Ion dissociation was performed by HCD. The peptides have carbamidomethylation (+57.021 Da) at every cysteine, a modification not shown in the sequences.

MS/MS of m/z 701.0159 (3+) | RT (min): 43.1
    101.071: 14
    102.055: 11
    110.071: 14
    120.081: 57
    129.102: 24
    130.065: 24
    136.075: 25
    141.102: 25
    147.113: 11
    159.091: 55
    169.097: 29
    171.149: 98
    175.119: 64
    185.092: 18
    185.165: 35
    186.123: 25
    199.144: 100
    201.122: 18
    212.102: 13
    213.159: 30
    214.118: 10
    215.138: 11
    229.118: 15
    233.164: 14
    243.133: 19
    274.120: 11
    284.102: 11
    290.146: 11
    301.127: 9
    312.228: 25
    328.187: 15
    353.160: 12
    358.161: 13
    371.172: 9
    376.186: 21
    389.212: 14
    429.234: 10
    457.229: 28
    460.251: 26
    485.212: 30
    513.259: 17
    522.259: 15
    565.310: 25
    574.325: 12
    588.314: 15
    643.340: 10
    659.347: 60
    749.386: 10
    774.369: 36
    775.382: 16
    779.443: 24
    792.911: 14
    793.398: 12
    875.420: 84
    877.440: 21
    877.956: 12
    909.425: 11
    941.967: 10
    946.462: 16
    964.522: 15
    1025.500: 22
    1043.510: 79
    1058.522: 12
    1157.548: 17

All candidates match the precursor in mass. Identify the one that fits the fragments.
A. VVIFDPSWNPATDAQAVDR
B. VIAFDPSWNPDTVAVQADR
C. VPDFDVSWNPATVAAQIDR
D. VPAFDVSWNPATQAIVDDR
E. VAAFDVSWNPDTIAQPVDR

Chosen: A (VVIFDPSWNPATDAQAVDR). Totals of matched b and y ions: 16 for A, 7 for B, 3 for C, 2 for D and 3 for E.

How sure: 99%
Assignments: [(175.119, "y1"), (290.146, "y2"), (389.212, "y3"), (460.251, "y4"), (588.314, "y5"), (659.347, "y6"), (774.369, "y7"), (875.420, "y8"), (946.462, "y9"), (1043.510, "y10"), (522.259, "y10²⁺"), (1157.548, "y11"), (199.144, "b2"), (312.228, "b3"), (574.325, "b5"), (1058.522, "b9"), (1025.500, "y10-H2O"), (513.259, "y10-H2O²⁺"), (171.149, "a2"), (141.102, "int PA-CO"), (169.097, "int PA"), (185.092, "int PS"), (185.165, "int VI-CO"), (212.102, "int NP"), (213.159, "int VI"), (274.120, "int SW"), (301.127, "int WN"), (353.160, "int PSW-H2O"), (371.172, "int PSW"), (376.186, "int IFD"), (485.212, "int PSWN"), (101.071, "immonium Q"), (120.081, "immonium F"), (159.091, "immonium W")]